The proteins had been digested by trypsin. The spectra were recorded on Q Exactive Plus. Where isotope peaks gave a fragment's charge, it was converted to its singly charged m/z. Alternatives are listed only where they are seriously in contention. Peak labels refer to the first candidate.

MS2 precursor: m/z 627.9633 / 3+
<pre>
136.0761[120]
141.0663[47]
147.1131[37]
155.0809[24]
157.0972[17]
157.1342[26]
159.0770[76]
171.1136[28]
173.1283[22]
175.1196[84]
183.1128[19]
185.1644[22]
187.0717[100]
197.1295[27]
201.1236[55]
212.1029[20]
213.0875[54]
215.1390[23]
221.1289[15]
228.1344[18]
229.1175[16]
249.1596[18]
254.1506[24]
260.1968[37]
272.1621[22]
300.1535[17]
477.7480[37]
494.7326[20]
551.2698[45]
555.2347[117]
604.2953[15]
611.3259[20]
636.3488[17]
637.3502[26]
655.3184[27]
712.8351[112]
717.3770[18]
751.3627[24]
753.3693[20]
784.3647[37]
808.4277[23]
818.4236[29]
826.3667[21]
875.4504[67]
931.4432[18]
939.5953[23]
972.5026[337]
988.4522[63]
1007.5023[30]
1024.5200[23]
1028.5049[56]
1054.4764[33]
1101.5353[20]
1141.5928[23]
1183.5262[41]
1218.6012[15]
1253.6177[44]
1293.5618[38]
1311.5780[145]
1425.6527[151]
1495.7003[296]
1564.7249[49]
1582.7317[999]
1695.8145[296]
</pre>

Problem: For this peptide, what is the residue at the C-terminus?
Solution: Arginine (R)

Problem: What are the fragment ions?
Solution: 136.0761 = Y immonium | 159.0770 = a2 | 173.1283 = IS-CO internal | 175.1196 = y1 | 183.1128 = IS-H2O internal | 187.0717 = b2 | 201.1236 = IS internal | 229.1175 = EV internal | 272.1621 = a3 | 300.1535 = b3 | 555.2347 = y4 | 655.3184 = b12-H2O²⁺ | 712.8351 = y11²⁺ | 826.3667 = y6 | 1054.4764 = y8 | 1183.5262 = y9 | 1293.5618 = y10-H2O | 1311.5780 = y10 | 1495.7003 = y12 | 1564.7249 = y13-H2O | 1582.7317 = y13 | 1695.8145 = y14

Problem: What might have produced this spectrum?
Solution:
* GEISAIQEVERDYGC[Carbamidomethyl]R: 0.99

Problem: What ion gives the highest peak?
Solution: Peak m/z 1582.7317 -> y13: the last 13 residues (SAIQEVERDYGCR), charge 1+.